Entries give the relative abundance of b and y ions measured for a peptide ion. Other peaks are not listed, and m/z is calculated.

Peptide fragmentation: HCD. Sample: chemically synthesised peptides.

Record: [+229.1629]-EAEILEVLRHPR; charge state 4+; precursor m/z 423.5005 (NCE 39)
175.119 Th, 140 "y1"
272.172 Th, 160 "y2"
283.169 Th, 20 "y4²⁺"
339.712 Th, 50 "y5²⁺"
359.213 Th, 400 "b1"
389.246 Th, 330 "y6²⁺"
409.231 Th, 130 "y3"
430.250 Th, 580 "b2"
453.767 Th, 630 "y7²⁺"
510.309 Th, 820 "y8²⁺"
559.292 Th, 1000 "b3"
566.851 Th, 170 "y9²⁺"
631.372 Th, 10 "y10²⁺"
672.377 Th, 150 "b4"

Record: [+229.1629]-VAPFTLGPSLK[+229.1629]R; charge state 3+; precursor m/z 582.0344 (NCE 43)
175.119 Th, 320 "y1"
266.692 Th, 10 "y2²⁺"
323.234 Th, 20 "y3²⁺"
329.239 Th, 660 "b1"
400.276 Th, 1000 "b2"
415.276 Th, 100 "y5²⁺"
443.787 Th, 110 "y6²⁺"
497.328 Th, 60 "b3"
500.329 Th, 70 "y7²⁺"
532.377 Th, 20 "y2"
550.853 Th, 90 "y8²⁺"
624.387 Th, 60 "y9²⁺"
644.397 Th, 310 "b4"
672.914 Th, 480 "y10²⁺"
708.432 Th, 280 "y11²⁺"
732.493 Th, 30 "y4"
745.445 Th, 260 "b5"
785.492 Th, 40 "b11²⁺"
829.546 Th, 120 "y5"
858.529 Th, 50 "b6"
886.567 Th, 250 "y6"
915.550 Th, 60 "b7"
999.651 Th, 90 "y7"
1100.699 Th, 90 "y8"
1247.767 Th, 50 "y9"
1344.820 Th, 60 "y10"
1415.857 Th, 30 "y11"

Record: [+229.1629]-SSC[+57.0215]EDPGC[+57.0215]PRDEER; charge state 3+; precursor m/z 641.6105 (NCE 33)
175.119 Th, 50 "y1"
304.162 Th, 80 "y2"
317.202 Th, 10 "b1"
401.196 Th, 10 "y6²⁺"
433.204 Th, 30 "y3"
558.249 Th, 1000 "y9²⁺"
564.265 Th, 10 "b3"
693.307 Th, 20 "b4"
745.814 Th, 20 "b11²⁺"
808.334 Th, 440 "b5"
810.335 Th, 50 "b12²⁺"
874.856 Th, 20 "b13²⁺"

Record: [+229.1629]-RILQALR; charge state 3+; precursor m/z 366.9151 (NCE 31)
175.119 Th, 1000 "y1"
180.124 Th, 30 "y3²⁺"
193.639 Th, 470 "b1²⁺"
244.153 Th, 20 "y4²⁺"
250.181 Th, 50 "b2²⁺"
288.203 Th, 210 "y2"
300.695 Th, 20 "y5²⁺"
306.723 Th, 110 "b3²⁺"
359.240 Th, 660 "y3"
370.753 Th, 500 "b4²⁺"
386.271 Th, 50 "b1"
406.271 Th, 690 "b5²⁺"
462.813 Th, 280 "b6²⁺"
487.299 Th, 560 "y4"
600.383 Th, 190 "y5"
612.439 Th, 60 "b3"
713.467 Th, 120 "y6"
740.498 Th, 50 "b4"
811.535 Th, 90 "b5"

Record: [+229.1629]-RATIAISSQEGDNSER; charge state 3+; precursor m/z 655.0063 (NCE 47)
175.119 Th, 1000 "y1"
193.639 Th, 160 "b1²⁺"
229.158 Th, 40 "b2²⁺"
279.682 Th, 520 "b3²⁺"
304.162 Th, 130 "y2"
336.224 Th, 390 "b4²⁺"
371.742 Th, 790 "b5²⁺"
386.271 Th, 210 "b1"
391.194 Th, 180 "y3"
428.284 Th, 190 "b6²⁺"
457.308 Th, 70 "b2"
471.800 Th, 130 "b7²⁺"
505.237 Th, 990 "y4"
558.356 Th, 260 "b3"
579.346 Th, 20 "b9²⁺"
620.263 Th, 90 "y5"
671.440 Th, 480 "b4"
677.285 Th, 480 "y6"
742.477 Th, 640 "b5"
806.328 Th, 230 "y7"
855.561 Th, 80 "b6"
934.386 Th, 60 "y8"
942.593 Th, 30 "b7"
1021.418 Th, 80 "y9"
1029.625 Th, 20 "b8"
1108.450 Th, 110 "y10"
1221.534 Th, 20 "y11"
1292.571 Th, 20 "y12"

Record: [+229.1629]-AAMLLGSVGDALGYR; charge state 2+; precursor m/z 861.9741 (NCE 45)
175.119 Th, 520 "y1"
301.207 Th, 780 "b1"
338.182 Th, 60 "y2"
372.244 Th, 1000 "b2"
395.204 Th, 90 "y3"
503.285 Th, 900 "b3"
508.288 Th, 80 "y4"
554.293 Th, 20 "y11²⁺"
579.325 Th, 710 "y5"
616.369 Th, 590 "b4"
694.352 Th, 30 "y6"
729.453 Th, 160 "b5"
751.373 Th, 40 "y7"
786.474 Th, 140 "b6"
850.442 Th, 30 "y8"
873.507 Th, 90 "b7"
937.474 Th, 20 "y9"
994.495 Th, 70 "y10"
1107.579 Th, 40 "y11"
1144.623 Th, 40 "b10"
1220.663 Th, 20 "y12"
1351.704 Th, 10 "y13"
1422.741 Th, 10 "y14"

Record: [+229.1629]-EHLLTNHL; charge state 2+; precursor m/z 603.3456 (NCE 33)
269.161 Th, 810 "y2"
359.213 Th, 230 "b1"
361.724 Th, 130 "b4²⁺"
383.204 Th, 90 "y3"
469.269 Th, 190 "b6²⁺"
484.251 Th, 190 "y4"
496.272 Th, 460 "b2"
537.798 Th, 610 "b7²⁺"
609.356 Th, 610 "b3"
722.440 Th, 640 "b4"
823.488 Th, 300 "b5"
937.530 Th, 1000 "b6"

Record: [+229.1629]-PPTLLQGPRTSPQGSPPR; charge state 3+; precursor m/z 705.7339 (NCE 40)
175.119 Th, 1000 "y1"
272.172 Th, 161 "y2"
327.223 Th, 36 "b1"
369.224 Th, 607 "y3"
369.698 Th, 125 "y7²⁺"
456.257 Th, 107 "y4"
513.278 Th, 161 "y5"
525.323 Th, 357 "b3"
590.315 Th, 107 "y11²⁺"
595.366 Th, 125 "b9²⁺"
618.826 Th, 107 "y12²⁺"
638.407 Th, 911 "b4"
682.855 Th, 89 "y13²⁺"
689.406 Th, 339 "b11²⁺"
738.389 Th, 643 "y7"
739.397 Th, 250 "y14²⁺"
751.492 Th, 464 "b5"
795.939 Th, 125 "y15²⁺"
801.962 Th, 143 "b13²⁺"
825.421 Th, 464 "y8"
830.473 Th, 339 "b14²⁺"
846.463 Th, 107 "y16²⁺"
873.989 Th, 393 "b15²⁺"
879.550 Th, 339 "b6"
894.989 Th, 732 "y17²⁺"
922.515 Th, 71 "b16²⁺"
926.469 Th, 482 "y9"
936.572 Th, 143 "b7"
971.041 Th, 447 "b17²⁺"

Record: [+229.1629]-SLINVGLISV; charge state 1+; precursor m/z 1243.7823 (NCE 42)
205.118 Th, 20 "y2"
317.202 Th, 1000 "b1"
430.286 Th, 960 "b2"
543.370 Th, 450 "b3"
657.413 Th, 560 "b4"
756.482 Th, 110 "b5"
813.503 Th, 160 "b6"
926.587 Th, 20 "b7"

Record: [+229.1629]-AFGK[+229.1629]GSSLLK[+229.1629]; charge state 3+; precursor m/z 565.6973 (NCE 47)
301.207 Th, 1000 "b1"
376.276 Th, 950 "y1"
431.781 Th, 70 "b4²⁺"
448.276 Th, 300 "b2"
460.292 Th, 70 "b5²⁺"
489.360 Th, 440 "y2"
503.808 Th, 180 "b6²⁺"
505.297 Th, 180 "b3"
547.324 Th, 440 "b7²⁺"
603.866 Th, 140 "b8²⁺"
624.408 Th, 70 "y8²⁺"
660.408 Th, 70 "b9²⁺"
689.476 Th, 150 "y4"
697.942 Th, 80 "y9²⁺"
776.508 Th, 110 "y5"
833.529 Th, 210 "y6"
1006.609 Th, 20 "b6"

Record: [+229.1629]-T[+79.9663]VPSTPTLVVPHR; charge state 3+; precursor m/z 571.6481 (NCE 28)
175.119 Th, 130 "y1"
205.119 Th, 70 "y3²⁺"
254.653 Th, 40 "y4²⁺"
304.187 Th, 10 "y5²⁺"
360.729 Th, 40 "y6²⁺"
409.231 Th, 1000 "y3"
411.184 Th, 90 "b1"
411.253 Th, 120 "y7²⁺"
459.780 Th, 700 "y8²⁺"
508.299 Th, 720 "y4"
510.253 Th, 290 "b2"
602.346 Th, 10 "y11²⁺"
607.367 Th, 900 "y5"
694.337 Th, 110 "b4"
720.452 Th, 410 "y6"
795.385 Th, 320 "b5"
821.499 Th, 270 "y7"
918.552 Th, 280 "y8"
993.486 Th, 90 "b7"
1106.570 Th, 40 "b8"
1205.638 Th, 10 "b9"